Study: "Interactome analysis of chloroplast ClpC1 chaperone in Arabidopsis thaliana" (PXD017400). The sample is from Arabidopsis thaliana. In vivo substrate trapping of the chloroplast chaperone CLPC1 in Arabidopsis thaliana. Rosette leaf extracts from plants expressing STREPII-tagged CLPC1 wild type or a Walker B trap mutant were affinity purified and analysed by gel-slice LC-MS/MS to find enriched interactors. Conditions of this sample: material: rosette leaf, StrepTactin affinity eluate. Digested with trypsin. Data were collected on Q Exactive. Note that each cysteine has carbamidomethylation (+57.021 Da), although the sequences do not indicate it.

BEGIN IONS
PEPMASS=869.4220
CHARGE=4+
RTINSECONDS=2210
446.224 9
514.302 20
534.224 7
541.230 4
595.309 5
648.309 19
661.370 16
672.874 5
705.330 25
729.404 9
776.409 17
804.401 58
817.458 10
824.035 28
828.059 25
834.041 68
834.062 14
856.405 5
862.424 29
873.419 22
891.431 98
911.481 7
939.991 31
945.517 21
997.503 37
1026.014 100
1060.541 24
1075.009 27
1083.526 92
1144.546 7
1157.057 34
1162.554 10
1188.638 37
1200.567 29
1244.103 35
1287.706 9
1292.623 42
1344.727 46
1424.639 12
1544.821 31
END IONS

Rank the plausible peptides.
* TRDFQGVSPSSFDGN(deam)GNYSIGVKDQGVFPEIR 0.98

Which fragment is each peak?
1026.014 = y19^2+; 891.431 = b8; 1083.526 = y20^2+; 804.401 = b7; 1344.727 = y12; 1292.623 = y24^2+; 997.503 = y18^2+; 1188.638 = y10; 1244.103 = y23^2+; 1157.057 = y21^2+; 939.991 = y17^2+; 1544.821 = y14; 1200.567 = y22^2+; 1075.009 = y20-17^2+; 705.330 = b6; 1060.541 = y9; 873.419 = b8-18; 945.517 = y8; 514.302 = y4; 648.309 = b5; 776.409 = a7; 661.370 = y5; 1424.639 = b13; 1162.554 = b11; 817.458 = y7; 446.224 = b8^2+; 729.404 = y13^2+; 1287.706 = y11; 911.481 = y16^2+; 1144.546 = b11-18; 534.224 = internal PSSFD; 672.874 = y12^2+

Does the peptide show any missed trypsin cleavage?
After R2 and K23; 2 in total.

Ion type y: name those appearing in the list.
y4, y5, y7, y8, y9, y10, y11, y12, y13, y14, y16, y17, y18, y19, y20, y21, y22, y23 and y24.